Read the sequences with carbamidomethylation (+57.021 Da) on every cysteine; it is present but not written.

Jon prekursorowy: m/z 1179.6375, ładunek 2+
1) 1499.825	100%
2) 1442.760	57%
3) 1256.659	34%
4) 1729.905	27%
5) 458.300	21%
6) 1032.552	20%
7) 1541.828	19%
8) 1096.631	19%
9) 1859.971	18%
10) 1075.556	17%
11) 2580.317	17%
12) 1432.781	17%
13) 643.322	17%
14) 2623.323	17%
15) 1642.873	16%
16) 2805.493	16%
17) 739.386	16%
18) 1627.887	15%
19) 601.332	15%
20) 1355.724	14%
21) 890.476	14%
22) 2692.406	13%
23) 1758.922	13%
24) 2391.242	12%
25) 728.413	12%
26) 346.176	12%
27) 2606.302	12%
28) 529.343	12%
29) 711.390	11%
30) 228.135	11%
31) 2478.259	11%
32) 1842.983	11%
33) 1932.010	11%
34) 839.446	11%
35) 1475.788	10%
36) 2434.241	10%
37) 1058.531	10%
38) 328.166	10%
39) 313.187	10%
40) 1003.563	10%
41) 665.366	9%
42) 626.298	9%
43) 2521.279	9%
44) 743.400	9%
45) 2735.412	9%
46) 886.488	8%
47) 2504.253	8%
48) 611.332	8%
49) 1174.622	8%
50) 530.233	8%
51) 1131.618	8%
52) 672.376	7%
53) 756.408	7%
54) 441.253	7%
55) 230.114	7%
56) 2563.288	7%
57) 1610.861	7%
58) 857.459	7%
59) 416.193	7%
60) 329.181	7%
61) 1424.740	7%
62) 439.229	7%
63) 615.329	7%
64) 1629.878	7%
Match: GIPFTLSTVSVCPIEEVAPTIK
How sure: low
Next best: GIPFTLSTVSVCPIEEVAPTLK (low)
Leucine and isoleucine cannot be told apart here.
Neutral mass: 2357.260 Da
Labelled peaks (top candidate):
- 1442.760: y13
- 1256.659: y11
- 1729.905: y16
- 458.300: y4
- 1541.828: y14
- 1096.631: y10
- 1642.873: y15
- 1355.724: y12
- 346.176: internal-PFT
- 529.343: y5
- 1842.983: y17
- 328.166: internal-PFT-H2O
- 1003.563: b10
- 886.488: y8
- 1424.740: y13-H2O

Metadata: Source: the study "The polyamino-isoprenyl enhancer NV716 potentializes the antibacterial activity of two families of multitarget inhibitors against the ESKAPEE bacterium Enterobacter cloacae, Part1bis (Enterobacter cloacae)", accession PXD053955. Sample from Enterobacter cloacae. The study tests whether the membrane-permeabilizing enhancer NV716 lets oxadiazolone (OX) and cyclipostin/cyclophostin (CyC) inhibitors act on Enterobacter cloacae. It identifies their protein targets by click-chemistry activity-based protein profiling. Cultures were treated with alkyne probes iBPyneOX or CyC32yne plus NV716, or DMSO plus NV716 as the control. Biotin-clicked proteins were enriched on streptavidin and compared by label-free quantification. Recorded for this sample: strain: ATCC 23355; material: cell lysate; extract: streptavidin enrichment of click-labelled proteins. Cleaved with trypsin. Data acquired on Q Exactive Plus. These are deconvoluted peaks, so an ion of higher charge, the precursor included, can appear at its 1+ m/z.